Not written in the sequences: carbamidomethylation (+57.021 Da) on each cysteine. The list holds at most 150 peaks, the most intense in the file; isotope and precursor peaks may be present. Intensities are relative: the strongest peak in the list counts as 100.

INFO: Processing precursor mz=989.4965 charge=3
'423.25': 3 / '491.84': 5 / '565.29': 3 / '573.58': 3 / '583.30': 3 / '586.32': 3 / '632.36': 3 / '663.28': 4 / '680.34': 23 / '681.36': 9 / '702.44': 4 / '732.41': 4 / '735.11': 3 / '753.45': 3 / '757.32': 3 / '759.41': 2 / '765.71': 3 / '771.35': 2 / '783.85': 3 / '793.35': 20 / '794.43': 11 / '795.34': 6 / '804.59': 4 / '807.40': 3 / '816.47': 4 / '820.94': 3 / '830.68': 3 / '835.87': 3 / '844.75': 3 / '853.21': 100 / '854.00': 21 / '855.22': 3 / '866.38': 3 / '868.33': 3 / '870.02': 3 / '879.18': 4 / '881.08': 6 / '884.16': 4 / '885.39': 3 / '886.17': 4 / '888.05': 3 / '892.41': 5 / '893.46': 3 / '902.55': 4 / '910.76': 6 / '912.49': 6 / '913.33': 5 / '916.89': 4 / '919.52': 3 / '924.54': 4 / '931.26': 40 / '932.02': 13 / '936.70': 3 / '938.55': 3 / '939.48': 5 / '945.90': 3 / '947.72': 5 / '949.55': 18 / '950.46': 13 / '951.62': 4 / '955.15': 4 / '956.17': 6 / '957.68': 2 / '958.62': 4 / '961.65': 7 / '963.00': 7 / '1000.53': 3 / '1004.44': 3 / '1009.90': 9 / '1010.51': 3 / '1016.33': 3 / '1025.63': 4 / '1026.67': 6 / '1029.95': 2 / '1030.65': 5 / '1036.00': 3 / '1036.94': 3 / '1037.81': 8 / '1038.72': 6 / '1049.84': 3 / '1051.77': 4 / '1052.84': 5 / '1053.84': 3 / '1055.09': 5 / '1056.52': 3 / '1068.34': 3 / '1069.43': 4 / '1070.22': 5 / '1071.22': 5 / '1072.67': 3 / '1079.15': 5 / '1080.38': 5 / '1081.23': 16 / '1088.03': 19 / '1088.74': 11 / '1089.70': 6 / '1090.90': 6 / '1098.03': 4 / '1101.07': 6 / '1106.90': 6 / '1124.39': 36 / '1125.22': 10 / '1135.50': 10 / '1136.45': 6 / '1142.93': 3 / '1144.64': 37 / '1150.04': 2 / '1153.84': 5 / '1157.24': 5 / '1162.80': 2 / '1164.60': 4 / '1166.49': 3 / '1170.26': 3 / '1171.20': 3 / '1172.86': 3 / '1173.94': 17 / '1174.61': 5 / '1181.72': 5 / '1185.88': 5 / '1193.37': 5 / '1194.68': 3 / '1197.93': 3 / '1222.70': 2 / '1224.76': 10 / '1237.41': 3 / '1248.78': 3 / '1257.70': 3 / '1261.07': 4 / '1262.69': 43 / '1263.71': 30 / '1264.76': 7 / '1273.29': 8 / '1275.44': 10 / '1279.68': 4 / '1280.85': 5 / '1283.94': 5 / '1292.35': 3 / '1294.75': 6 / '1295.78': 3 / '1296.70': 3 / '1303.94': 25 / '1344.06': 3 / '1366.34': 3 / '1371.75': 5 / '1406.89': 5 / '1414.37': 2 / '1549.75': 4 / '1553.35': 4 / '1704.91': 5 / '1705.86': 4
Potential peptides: {"DFVGTTVSSVLRPGGDVSGWGVLPCPVAH": "99%"}
Molecular formula: C132H204N36O40S
Calculated mass: 2965.4756 Da
Error: -2.7 ppm
Intensity explained: 41%
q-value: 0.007
Interpreted peaks:
423.25	y4
583.30	y5
680.34	y6
681.36	y6 iso1
793.35	y7
794.43	y7 iso1
807.40	b8
853.21	y17++
892.41	y8
893.46	y8 iso1
931.26	y18++
949.55	y9
950.46	y9 iso1
1009.90	b20++
1088.03	b22++
1124.39	y22++
1135.50	y10
1136.45	y10 iso1
1173.94	y23++
1262.69	b12
1263.71	b12 iso1
1279.68	y12
1704.91	y17
1705.86	y17 iso1

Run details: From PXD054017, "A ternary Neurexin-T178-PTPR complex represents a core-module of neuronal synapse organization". The study's record names Mus musculus and Rattus norvegicus. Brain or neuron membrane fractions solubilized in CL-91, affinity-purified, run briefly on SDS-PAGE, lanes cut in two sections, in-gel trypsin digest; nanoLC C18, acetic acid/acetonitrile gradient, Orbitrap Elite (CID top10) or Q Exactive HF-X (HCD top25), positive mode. Sample conditions: material: brain membrane fraction; treatment: affinity purification with anti-GBRG2; method: Orbitrap Elite, CID top10. Proteolytic enzyme: trypsin. Fragmentation by CID. Fragment m/z values are accurate only to about 0.5.